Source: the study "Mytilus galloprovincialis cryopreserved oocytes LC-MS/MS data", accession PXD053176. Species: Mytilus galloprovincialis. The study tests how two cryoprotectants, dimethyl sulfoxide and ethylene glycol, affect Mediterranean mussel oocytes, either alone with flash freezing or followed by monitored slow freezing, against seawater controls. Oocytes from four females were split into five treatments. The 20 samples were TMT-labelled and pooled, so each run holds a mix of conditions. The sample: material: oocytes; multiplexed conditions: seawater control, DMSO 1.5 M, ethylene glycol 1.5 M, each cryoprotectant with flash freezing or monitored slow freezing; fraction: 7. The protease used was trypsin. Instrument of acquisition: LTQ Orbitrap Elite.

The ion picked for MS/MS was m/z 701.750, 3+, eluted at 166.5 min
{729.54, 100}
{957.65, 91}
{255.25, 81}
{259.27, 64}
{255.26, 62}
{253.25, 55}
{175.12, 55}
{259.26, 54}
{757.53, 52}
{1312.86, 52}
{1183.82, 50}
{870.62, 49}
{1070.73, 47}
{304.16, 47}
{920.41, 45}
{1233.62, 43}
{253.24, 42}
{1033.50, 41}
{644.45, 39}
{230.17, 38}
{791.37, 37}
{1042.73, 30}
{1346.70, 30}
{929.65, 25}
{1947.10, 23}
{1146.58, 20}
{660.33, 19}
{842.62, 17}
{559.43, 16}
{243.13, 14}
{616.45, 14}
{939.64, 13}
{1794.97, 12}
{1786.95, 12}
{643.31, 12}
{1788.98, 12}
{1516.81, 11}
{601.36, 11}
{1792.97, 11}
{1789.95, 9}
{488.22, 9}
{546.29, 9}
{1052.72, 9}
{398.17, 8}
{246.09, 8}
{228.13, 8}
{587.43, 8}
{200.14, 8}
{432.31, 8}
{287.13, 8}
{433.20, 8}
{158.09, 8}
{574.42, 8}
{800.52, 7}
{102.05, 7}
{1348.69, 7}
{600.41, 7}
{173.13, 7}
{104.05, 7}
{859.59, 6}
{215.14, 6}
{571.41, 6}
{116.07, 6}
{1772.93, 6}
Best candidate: (tmt)-K(tmt)GILSLLEMNLEER, firm, 99%
Mods: a TMT 6/10/11-plex tag on the N-terminus and a TMT 6/10/11-plex tag on K1
Chemical formula: C87[13C]8H165N21[15N]2O27S
Theoretical neutral mass: 2102.2175 Da
Share of listed intensity explained: 68%
Backbone bonds with an ion: 13 of 13
Neutral mass: 2102.228 Da
Residues the ladder does not order: none
Peak assignments:
102.05  imm(E)
104.05  imm(M)
158.09  y1-NH3
175.12  y1
200.14  internal-NL-CO
215.14  internal-LE-CO
228.13  internal-NL
230.17  intact tag
243.13  internal-LE
246.09  internal-MN
287.13  y2-NH3
304.16  y2
433.20  y3
488.22  internal-LEMN
546.29  y4
559.43  a1
587.43  b1
616.45  a2
643.31  y5-NH3
644.45  b2
660.33  y5
729.54  a3
757.53  b3
791.37  y6
842.62  a4
870.62  b4
920.41  y7
929.65  a5
939.64  b5-H2O
957.65  b5
1033.50  y8
1042.73  a6
1052.72  b6-H2O
1070.73  b6
1146.58  y9
1183.82  b7
1233.62  y10
1312.86  b8
1346.70  y11
1516.81  y13